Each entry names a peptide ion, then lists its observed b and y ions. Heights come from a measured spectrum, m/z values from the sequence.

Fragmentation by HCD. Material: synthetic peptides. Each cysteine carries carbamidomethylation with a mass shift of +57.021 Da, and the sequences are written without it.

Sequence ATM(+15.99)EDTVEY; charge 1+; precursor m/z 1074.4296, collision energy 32
173.092 [12] [b2]
311.124 [11] [y2]
320.127 [80] [b3]
449.170 [92] [b4]
564.197 [100] [b5]
665.245 [98] [b6]
764.313 [24] [b7]
893.356 [7] [b8]

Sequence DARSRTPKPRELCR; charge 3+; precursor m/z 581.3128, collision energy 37
175.119 [100] [y1]
187.071 [16] [b2]
293.656 [17] [b5^2]
343.172 [10] [b3]
415.719 [24] [y6^2]
448.234 [26] [y3]
456.754 [10] [b8^2]
528.293 [83] [y8^2]
577.276 [30] [y4]
700.383 [17] [y11^2]
784.406 [24] [b7]
784.410 [24] [b13^2]

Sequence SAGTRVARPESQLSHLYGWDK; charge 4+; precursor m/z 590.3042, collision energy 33
147.113 [27] [y1]
159.076 [6] [b2]
216.098 [7] [b3]
262.140 [17] [y2]
391.198 [2] [y6^2]
400.230 [6] [b8^2]
414.218 [2] [b12^3]
448.219 [7] [y3]
459.727 [11] [y7^2]
473.247 [1] [b5]
480.923 [3] [b14^3]
503.243 [3] [y8^2]
505.241 [21] [y4]
513.278 [5] [b10^2]
526.610 [28] [b15^3]
556.794 [4] [b11^2]
559.785 [2] [y9^2]
564.304 [11] [b16^3]
618.659 [6] [b17^3]
620.823 [31] [b12^2]
637.666 [10] [b18^3]
643.352 [3] [b7]
667.330 [3] [y11^2]
668.304 [49] [y5]
677.365 [23] [b13^2]
699.692 [2] [b19^3]
720.881 [100] [b14^2]
731.852 [2] [y12^2]
738.035 [25] [b20^3]
781.388 [31] [y6]
789.411 [57] [b15^2]
845.953 [9] [b16^2]
918.447 [6] [y7]
927.484 [2] [b17^2]
943.481 [1] [y16^2]
955.995 [6] [b18^2]
1005.479 [5] [y8]

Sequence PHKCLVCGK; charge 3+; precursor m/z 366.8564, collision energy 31
147.113 [30] [y1]
204.134 [41] [y2]
235.119 [40] [b2]
364.165 [100] [y3]
432.725 [8] [y7^2]
463.233 [29] [y4]
501.255 [39] [y8^2]
576.317 [9] [y5]
736.348 [30] [y6]
864.443 [9] [y7]

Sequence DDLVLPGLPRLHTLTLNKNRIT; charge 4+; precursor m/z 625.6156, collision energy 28
120.066 [4] [y1]
231.061 [12] [b2]
344.145 [28] [b3]
389.251 [2] [y3]
443.214 [12] [b4]
556.298 [3] [b5]
587.351 [4] [y10^2]
616.371 [4] [y16^3]
631.389 [2] [y5]
648.722 [100] [y17^3]
686.416 [64] [y18^3]
719.439 [19] [y19^3]
745.432 [2] [y6]
757.134 [6] [y20^3]
823.456 [1] [b8]
839.000 [5] [y14^2]
924.052 [2] [y16^2]
959.563 [1] [y8]
972.579 [15] [y17^2]

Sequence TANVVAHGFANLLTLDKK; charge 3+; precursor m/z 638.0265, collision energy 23
147.113 [7] [y1]
173.092 [23] [b2]
275.208 [15] [y2]
287.135 [9] [b3]
386.203 [14] [b4]
472.792 [5] [y8^2]
485.272 [5] [b5]
508.311 [4] [y9^2]
541.773 [14] [b11^2]
556.309 [8] [b6]
598.315 [14] [b12^2]
604.366 [20] [y5]
610.356 [12] [y11^2]
654.857 [6] [b13^2]
678.885 [21] [y12^2]
705.380 [9] [b14^2]
714.404 [65] [y13^2]
717.451 [15] [y6]
761.922 [4] [b15^2]
763.938 [64] [y14^2]
813.472 [22] [y15^2]
819.436 [13] [b16^2]
870.494 [100] [y16^2]
906.012 [9] [y17^2]
1082.538 [10] [b11]
1195.622 [5] [b12]

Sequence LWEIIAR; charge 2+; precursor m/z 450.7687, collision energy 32
175.119 [11] [y1]
246.156 [4] [y2]
300.171 [16] [b2]
359.240 [11] [y3]
394.227 [1] [y6^2]
429.213 [4] [b3]
472.324 [28] [y4]
542.297 [1] [b4]
601.367 [100] [y5]
787.446 [25] [y6]

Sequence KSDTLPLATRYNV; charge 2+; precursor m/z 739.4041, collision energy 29
118.086 [1] [y1]
216.134 [4] [b2]
232.129 [1] [y2]
331.161 [11] [b3]
395.193 [1] [y3]
432.209 [3] [b4]
467.261 [2] [y8^2]
542.311 [1] [b10^2]
545.293 [23] [b5]
551.294 [2] [y4]
623.843 [1] [b11^2]
642.346 [1] [b6]
652.341 [5] [y5]
680.865 [4] [b12^2]
723.378 [6] [y6]
755.430 [2] [b7]
826.467 [2] [b8]
836.462 [4] [y7]
927.515 [1] [b9]
933.515 [100] [y8]
1046.599 [8] [y9]
1083.616 [1] [b10]
1147.647 [7] [y10]
1246.679 [1] [b11]
1262.674 [5] [y11]
1349.706 [7] [y12]

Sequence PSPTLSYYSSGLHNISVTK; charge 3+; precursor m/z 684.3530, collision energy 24
147.113 [7] [y1]
185.092 [46] [b2]
248.160 [7] [y2]
399.727 [6] [y7^2]
434.261 [5] [y4]
456.269 [3] [y8^2]
496.277 [5] [b5]
571.812 [11] [y11^2]
653.344 [9] [y12^2]
661.388 [3] [y6]
734.875 [8] [y13^2]
778.391 [34] [y14^2]
798.447 [7] [y7]
834.933 [26] [y15^2]
933.983 [100] [y17^2]
977.499 [31] [y18^2]
1142.616 [8] [y11]

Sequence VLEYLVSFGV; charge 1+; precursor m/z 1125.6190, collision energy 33
175.108 [5] [y2]
213.160 [75] [b2]
322.176 [11] [y3]
342.202 [100] [b3]
409.208 [4] [y4]
505.266 [91] [b4]
508.277 [2] [y5]
618.350 [41] [b5]
717.418 [5] [b6]
1026.551 [3] [y9]